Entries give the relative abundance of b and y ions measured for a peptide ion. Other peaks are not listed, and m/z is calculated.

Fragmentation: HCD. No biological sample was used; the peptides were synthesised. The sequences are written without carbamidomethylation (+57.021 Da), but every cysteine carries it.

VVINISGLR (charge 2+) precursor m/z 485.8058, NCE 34
175.119	20	y1
199.144	33	b2
288.203	3	y2
312.228	2	b3
345.224	6	y3
426.271	3	b4
432.257	31	y4
545.341	26	y5
659.383	66	y6
772.468	100	y7
871.536	9	y8

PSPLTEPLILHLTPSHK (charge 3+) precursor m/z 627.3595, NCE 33
147.113	89	y1
185.092	89	b2
284.172	17	y2
468.257	71	y4
569.304	46	y5
625.319	12	b6
628.380	100	y11++
682.388	40	y6
692.901	17	y12++
743.425	62	y13++
799.967	28	y14++
819.447	57	y7
848.493	26	y15++
932.531	65	y8
1045.615	24	y9
1255.752	75	y11
1485.842	18	y13

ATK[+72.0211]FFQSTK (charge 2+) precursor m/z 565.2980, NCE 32
147.113	49	y1
173.092	41	b2
248.160	26	y2
335.193	56	y3
373.208	24	b3
398.205	4	b6++
463.251	19	y4
479.256	44	y7++
520.277	4	b4
529.779	14	y8++
610.320	66	y5
667.345	1	b5
757.388	100	y6
795.404	2	b6
957.504	40	y7
983.483	1	b8
1058.552	3	y8

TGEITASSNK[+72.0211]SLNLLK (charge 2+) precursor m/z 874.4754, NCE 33
147.113	42	y1
159.076	30	b2
260.197	20	y2
288.119	100	b3
487.324	18	y4
687.440	11	y6
1001.599	17	y8
1088.631	33	y9
1175.663	61	y10
1246.700	50	y11
1347.748	39	y12

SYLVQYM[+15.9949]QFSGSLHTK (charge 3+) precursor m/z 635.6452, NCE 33
147.113	15	y1
248.160	18	y2
251.103	100	b2
364.187	43	b3
365.198	8	y7++
385.219	26	y3
463.255	5	b4
498.303	7	y4
576.279	2	y10++
585.336	6	y5
591.314	4	b5
642.357	27	y6
657.811	8	y11++
721.840	6	y12++
729.389	62	y7
754.377	4	b6
771.375	6	y13++
827.917	3	y14++
876.457	38	y8
901.412	2	b7
1004.516	20	y9
1151.551	12	y10
1314.615	15	y11
1442.673	2	y12